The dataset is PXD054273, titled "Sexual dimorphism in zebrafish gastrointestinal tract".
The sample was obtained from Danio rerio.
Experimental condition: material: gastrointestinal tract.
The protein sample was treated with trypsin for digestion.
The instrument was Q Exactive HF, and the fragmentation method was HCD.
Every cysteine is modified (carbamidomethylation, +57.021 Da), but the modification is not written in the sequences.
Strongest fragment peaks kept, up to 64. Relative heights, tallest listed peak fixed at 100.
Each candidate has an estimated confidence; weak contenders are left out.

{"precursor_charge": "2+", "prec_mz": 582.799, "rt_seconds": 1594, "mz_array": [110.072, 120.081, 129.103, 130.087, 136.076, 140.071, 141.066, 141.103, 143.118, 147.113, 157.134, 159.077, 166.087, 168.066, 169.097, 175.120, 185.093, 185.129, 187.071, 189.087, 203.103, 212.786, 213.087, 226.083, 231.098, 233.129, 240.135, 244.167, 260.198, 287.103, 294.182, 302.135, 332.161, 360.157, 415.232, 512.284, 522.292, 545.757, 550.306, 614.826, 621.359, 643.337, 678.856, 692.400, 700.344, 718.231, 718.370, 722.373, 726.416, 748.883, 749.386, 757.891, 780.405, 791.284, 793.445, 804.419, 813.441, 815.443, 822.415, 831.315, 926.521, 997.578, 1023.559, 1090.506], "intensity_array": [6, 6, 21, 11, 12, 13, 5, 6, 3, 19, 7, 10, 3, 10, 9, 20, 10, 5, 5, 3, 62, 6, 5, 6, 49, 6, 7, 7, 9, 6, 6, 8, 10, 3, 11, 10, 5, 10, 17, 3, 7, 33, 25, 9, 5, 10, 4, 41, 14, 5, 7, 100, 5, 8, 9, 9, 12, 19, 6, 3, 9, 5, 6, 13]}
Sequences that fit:
* ENQTAVEVFK (90%)
Mods: none
Chemical formula: C51H81N13O18
Theoretical neutral mass: 1163.5823 Da
Matched intensity: 12%
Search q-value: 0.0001
Order taken from the database: E1-Q3, E7-V8
Matched peaks: 120.081: imm(F) | 129.103: y1-H2O | 130.087: y1-NH3 | 147.113: y1 | 226.083: b2-H2O | 294.182: y2 | 522.292: y4 | 621.359: y5 | 692.400: y6 | 793.445: y7